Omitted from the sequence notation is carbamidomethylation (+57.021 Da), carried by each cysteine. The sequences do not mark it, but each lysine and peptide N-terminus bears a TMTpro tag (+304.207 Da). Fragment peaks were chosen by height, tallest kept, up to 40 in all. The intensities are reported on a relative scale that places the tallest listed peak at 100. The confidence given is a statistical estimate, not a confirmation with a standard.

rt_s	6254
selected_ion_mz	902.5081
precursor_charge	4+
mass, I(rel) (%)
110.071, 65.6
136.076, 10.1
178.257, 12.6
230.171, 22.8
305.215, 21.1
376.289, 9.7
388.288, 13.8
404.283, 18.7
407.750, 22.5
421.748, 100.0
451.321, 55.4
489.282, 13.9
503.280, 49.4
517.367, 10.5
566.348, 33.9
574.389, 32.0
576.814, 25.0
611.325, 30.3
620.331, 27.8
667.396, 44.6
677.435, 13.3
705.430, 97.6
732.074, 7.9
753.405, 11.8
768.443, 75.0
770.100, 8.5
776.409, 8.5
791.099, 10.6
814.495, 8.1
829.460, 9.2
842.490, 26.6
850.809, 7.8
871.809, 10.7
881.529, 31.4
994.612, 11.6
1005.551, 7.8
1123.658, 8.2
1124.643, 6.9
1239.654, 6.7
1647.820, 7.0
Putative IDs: {"VIGMHYFSPVDKM[+15.9949]QLLEIITTDK": "secure, 99%"}
Molecular formula: C146[13C]21H271N31[15N]6O45S2 | Calculated mass: 3606.0023 Da | Mass error: +0.3 ppm | Source protein: Trifunctional enzyme subunit alpha, mitochondrial (Hadha, Q8BMS1) | Protein's organism: Mus musculus | Precursor neutral mass: 3606.003 Da | Residues the ladder does not order: P9-Q14
Peaks accounted for:
451.321  y1
566.348  y2
667.396  y3
768.443  y4
881.529  y5
994.612  y6
1123.658  y7
404.283  b1
517.367  b2
574.389  b3
705.430  b4
842.490  b5
421.748  b5++
1005.551  b6
503.280  b6++
576.814  b7++
1239.654  b8
620.331  b8++
753.405  b14+++
791.099  b15+++
871.809  b17+++
611.325  b8-H2O++
376.289  a1
677.435  a4
814.495  a5
110.071  immonium H
136.076  immonium Y
305.215  whole tag

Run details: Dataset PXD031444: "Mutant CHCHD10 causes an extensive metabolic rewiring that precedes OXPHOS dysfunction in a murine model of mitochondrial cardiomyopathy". Source species: Mus musculus. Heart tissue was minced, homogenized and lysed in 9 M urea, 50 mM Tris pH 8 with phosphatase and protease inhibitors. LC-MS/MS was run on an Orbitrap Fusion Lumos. Sample conditions: material: heart. The peptides come from proteins digested with trypsin. Which instrument and fragmentation? Orbitrap Fusion Lumos and HCD.